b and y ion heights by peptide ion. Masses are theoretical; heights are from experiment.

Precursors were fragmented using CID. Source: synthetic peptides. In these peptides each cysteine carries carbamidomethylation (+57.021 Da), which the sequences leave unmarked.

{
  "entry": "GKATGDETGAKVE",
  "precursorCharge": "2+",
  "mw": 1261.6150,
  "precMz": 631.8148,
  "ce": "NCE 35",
  "peaks": {"186.124": [80, "b2"], "247.129": [100, "y2"], "257.161": [60, "b3"], "302.669": [20, "y6^2"], "358.208": [60, "b4"], "375.224": [90, "y3"], "415.230": [40, "b5"], "424.703": [10, "y8^2"], "446.261": [20, "y4"], "503.282": [90, "y5"], "508.754": [240, "b11^2"], "530.257": [220, "b6"], "539.257": [70, "y11^2"], "558.288": [1000, "b12^2"], "603.304": [60, "y12^2"], "604.330": [270, "y6"], "659.299": [80, "b7"], "733.373": [190, "y7"], "760.347": [130, "b8"], "817.369": [50, "b9"], "848.400": [80, "y8"], "888.406": [360, "b10"], "905.421": [220, "y9"], "1006.469": [330, "y10"], "1016.501": [340, "b11"], "1077.506": [260, "y11"], "1115.569": [20, "b12"]}
}

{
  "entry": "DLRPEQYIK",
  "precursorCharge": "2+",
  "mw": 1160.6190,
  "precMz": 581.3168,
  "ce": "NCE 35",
  "peaks": {"260.197": [20, "y2"], "385.219": [30, "b3"], "423.260": [10, "y3"], "451.722": [50, "b7^2"], "467.261": [20, "y7^2"], "508.264": [10, "b8^2"], "523.803": [1000, "y8^2"], "551.319": [30, "y4"], "611.315": [40, "b5"], "739.373": [80, "b6"], "777.414": [60, "y6"], "902.437": [140, "b7"], "1015.521": [140, "b8"]}
}

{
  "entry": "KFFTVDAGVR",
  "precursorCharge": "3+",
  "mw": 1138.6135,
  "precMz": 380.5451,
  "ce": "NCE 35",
  "peaks": {"175.119": [140, "y1"], "201.627": [90, "y4^2"], "259.140": [800, "y5^2"], "262.647": [50, "b4^2"], "274.187": [180, "y2"], "276.171": [50, "b2"], "308.674": [50, "y6^2"], "312.181": [380, "b5^2"], "331.209": [540, "y3"], "359.198": [40, "y7^2"], "369.695": [260, "b6^2"], "402.246": [270, "y4"], "405.213": [560, "b7^2"], "423.239": [60, "b3"], "433.724": [70, "b8^2"], "483.258": [40, "b9^2"], "506.267": [210, "y9^2"], "517.273": [1000, "y5"], "524.287": [360, "b4"], "623.355": [500, "b5"], "738.382": [120, "b6"]}
}

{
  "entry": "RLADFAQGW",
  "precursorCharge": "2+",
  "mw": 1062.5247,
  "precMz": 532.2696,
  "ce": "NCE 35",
  "peaks": {"205.097": [240, "y1"], "262.119": [590, "y2"], "270.192": [20, "b2"], "337.685": [10, "b6^2"], "341.230": [60, "b3"], "390.177": [180, "y3"], "401.714": [40, "b7^2"], "430.225": [100, "b8^2"], "456.257": [80, "b4"], "461.214": [100, "y4"], "603.325": [160, "b5"], "608.283": [60, "y5"], "674.362": [330, "b6"], "723.310": [40, "y6"], "802.421": [1000, "b7"], "859.442": [470, "b8"]}
}

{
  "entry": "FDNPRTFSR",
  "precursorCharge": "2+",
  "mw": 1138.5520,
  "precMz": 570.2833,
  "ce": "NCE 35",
  "peaks": {"175.119": [20, "y1"], "263.103": [20, "b2"], "382.214": [80, "y6^2"], "409.219": [20, "y3"], "439.236": [1000, "y7^2"], "496.749": [20, "y8^2"], "510.267": [50, "y4"], "630.299": [20, "b5"], "965.448": [30, "b8"]}
}

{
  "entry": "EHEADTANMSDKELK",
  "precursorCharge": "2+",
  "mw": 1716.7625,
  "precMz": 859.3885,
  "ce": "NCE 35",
  "peaks": {"260.197": [10, "y2"], "267.109": [20, "b2"], "389.239": [20, "y3"], "396.151": [20, "b3"], "467.188": [20, "b4"], "517.334": [60, "y4"], "518.261": [20, "y9^2"], "582.215": [20, "b5"], "632.361": [20, "y5"], "661.816": [10, "y12^2"], "665.272": [20, "b12^2"], "683.263": [20, "b6"], "719.393": [30, "y6"], "726.338": [40, "y13^2"], "729.794": [20, "b13^2"], "754.300": [20, "b7"], "786.336": [50, "b14^2"], "794.867": [90, "y14^2"], "850.434": [1000, "y7"], "964.477": [50, "y8"], "999.384": [30, "b9"], "1035.514": [40, "y9"], "1086.416": [10, "b10"], "1136.562": [110, "y10"], "1201.443": [60, "b11"], "1251.589": [60, "y11"], "1322.626": [70, "y12"], "1329.538": [10, "b12"], "1451.668": [30, "y13"], "1458.580": [20, "b13"], "1571.664": [10, "b14"]}
}

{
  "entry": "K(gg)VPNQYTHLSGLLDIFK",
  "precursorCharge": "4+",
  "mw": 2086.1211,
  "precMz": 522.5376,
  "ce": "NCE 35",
  "peaks": {"261.650": [20, "y4^2"], "277.158": [30, "b4^2"], "294.181": [80, "y2"], "318.192": [150, "y5^2"], "341.188": [80, "b5^2"], "342.214": [180, "b2"], "374.734": [20, "y6^2"], "403.245": [10, "y7^2"], "407.265": [90, "y3"], "422.719": [100, "b6^2"], "428.223": [20, "b10^3"], "447.230": [20, "b11^3"], "469.594": [60, "y12^3"], "484.925": [30, "b12^3"], "503.303": [50, "y9^2"], "512.280": [90, "y13^3"], "541.773": [10, "b8^2"], "553.309": [40, "b4"], "571.832": [40, "y10^2"], "582.646": [1000, "y15^3"], "598.656": [10, "b15^3"], "615.668": [20, "y16^3"], "622.356": [320, "y11^2"], "635.376": [160, "y5"], "641.831": [10, "b10^2"], "647.679": [20, "b16^3"], "670.341": [150, "b11^2"], "681.368": [50, "b5"], "703.888": [290, "y12^2"], "726.883": [260, "b12^2"], "767.917": [50, "y13^2"], "783.425": [40, "b13^2"], "805.482": [20, "y7"], "824.938": [10, "y14^2"], "840.939": [20, "b14^2"], "873.465": [10, "y15^2"]}
}

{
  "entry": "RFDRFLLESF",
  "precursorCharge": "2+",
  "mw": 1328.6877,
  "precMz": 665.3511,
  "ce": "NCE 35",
  "peaks": {"253.118": [110, "y2"], "304.177": [70, "b2"], "361.690": [70, "b5^2"], "382.161": [20, "y3"], "418.232": [180, "b6^2"], "419.204": [740, "b3"], "474.774": [260, "b7^2"], "495.245": [20, "y4"], "513.766": [20, "y8^2"], "539.296": [1000, "b8^2"], "575.305": [180, "b4"], "582.812": [800, "b9^2"], "608.329": [40, "y5"], "722.373": [30, "b5"], "755.397": [20, "y6"], "835.457": [30, "b6"], "911.499": [650, "y7"], "948.541": [20, "b7"], "1026.526": [90, "y8"], "1077.584": [10, "b8"], "1164.616": [30, "b9"], "1173.594": [100, "y9"]}
}

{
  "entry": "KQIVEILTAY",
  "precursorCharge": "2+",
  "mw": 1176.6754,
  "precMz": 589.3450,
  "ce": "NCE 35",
  "peaks": {"182.081": [303, "y1"], "253.118": [424, "y2"], "354.166": [333, "y3"], "370.245": [121, "b3"], "412.766": [61, "b7^2"], "463.289": [303, "b8^2"], "467.250": [545, "y4"], "469.313": [485, "b4"], "498.808": [515, "b9^2"], "580.334": [970, "y5"], "598.356": [242, "b5"], "709.377": [242, "y6"], "711.440": [636, "b6"], "808.445": [91, "y7"], "824.524": [788, "b7"], "925.572": [758, "b8"], "996.609": [1000, "b9"]}
}

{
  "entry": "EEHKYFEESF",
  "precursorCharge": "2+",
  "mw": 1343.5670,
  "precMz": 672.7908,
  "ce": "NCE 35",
  "peaks": {"253.118": [295, "y2"], "259.092": [51, "b2"], "382.161": [77, "y3"], "396.151": [90, "b3"], "417.693": [26, "b6^2"], "475.219": [64, "y7^2"], "482.214": [26, "b7^2"], "511.203": [128, "y4"], "524.246": [154, "b4"], "543.748": [1000, "y8^2"], "546.735": [205, "b8^2"], "590.251": [436, "b9^2"], "608.269": [154, "y9^2"], "658.272": [77, "y5"], "687.310": [64, "b5"], "821.335": [141, "y6"], "834.378": [218, "b6"], "949.430": [308, "y7"], "963.421": [167, "b7"], "1086.489": [103, "y8"], "1092.463": [192, "b8"], "1179.495": [38, "b9"]}
}

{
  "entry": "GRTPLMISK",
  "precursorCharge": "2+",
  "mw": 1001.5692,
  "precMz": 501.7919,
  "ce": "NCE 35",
  "peaks": {"147.113": [59, "y1"], "214.130": [59, "b2"], "234.145": [441, "y2"], "239.638": [15, "y4^2"], "315.178": [59, "b3"], "328.681": [59, "b6^2"], "347.229": [235, "y3"], "385.223": [74, "b7^2"], "395.231": [15, "y7^2"], "412.230": [29, "b4"], "428.739": [132, "b8^2"], "473.281": [206, "y8^2"], "478.269": [162, "y4"], "525.314": [147, "b5"], "591.353": [15, "y5"], "656.355": [632, "b6"], "688.406": [132, "y6"], "769.439": [1000, "b7"], "789.454": [147, "y7"], "856.471": [456, "b8"]}
}